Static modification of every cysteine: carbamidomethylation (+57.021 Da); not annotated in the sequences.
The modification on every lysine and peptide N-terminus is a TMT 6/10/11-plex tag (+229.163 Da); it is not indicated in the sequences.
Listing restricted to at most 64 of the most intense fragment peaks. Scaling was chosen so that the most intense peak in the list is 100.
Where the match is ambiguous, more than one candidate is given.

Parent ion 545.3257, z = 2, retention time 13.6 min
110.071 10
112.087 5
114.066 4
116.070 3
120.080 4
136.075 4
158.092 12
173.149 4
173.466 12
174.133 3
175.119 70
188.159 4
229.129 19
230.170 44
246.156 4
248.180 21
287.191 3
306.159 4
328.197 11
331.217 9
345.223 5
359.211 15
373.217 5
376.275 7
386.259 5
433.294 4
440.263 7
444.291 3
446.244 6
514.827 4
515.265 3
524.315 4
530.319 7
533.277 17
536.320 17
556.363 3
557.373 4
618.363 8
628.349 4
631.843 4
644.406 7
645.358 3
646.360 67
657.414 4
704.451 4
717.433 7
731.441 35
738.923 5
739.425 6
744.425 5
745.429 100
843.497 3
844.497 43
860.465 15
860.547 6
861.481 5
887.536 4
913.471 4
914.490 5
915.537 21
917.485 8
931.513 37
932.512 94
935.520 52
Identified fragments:
175.12  y_1
246.16  y_2
345.22  y_3
444.29  y_4
557.37  y_5
644.41  y_6
731.44  y_7
359.21  b_1
446.24  b_2
533.28  b_3
646.36  b_4
745.43  b_5
844.50  b_6
915.54  b_7
158.09  y_1-17
229.13  y_2-17
328.20  y_3-17
515.27  b_3-18
628.35  b_4-18
331.22  a_1
618.36  a_4
717.43  a_5
887.54  a_7
536.32  precursor-18^2+
112.09  immonium R-17
230.17  intact tag
Shortlist: {"ESSLVVAR": "99%"}
Modifications: only the fixed ones
Chemical formula: C44[13C]4H85N12[15N]O15
Calculated mass: 1088.6393 Da
Precursor mass error: -2.2 ppm
Explained intensity: 59%
Backbone bonds with an ion: 7 of 7
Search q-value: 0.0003
Neutral mass: 1088.637 Da
Order not shown by the fragments: none

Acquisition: The sample is from Thermochaetoides thermophila. The sample: strain: CGMCC 3.17990; material: mycelium; medium: CCM medium; time: 3 days growth; temperature: 30, 50 and 55 °C mixed in one TMT set; fraction: 17. The digest was prepared with trypsin. Instrument: Q Exactive Plus, HCD.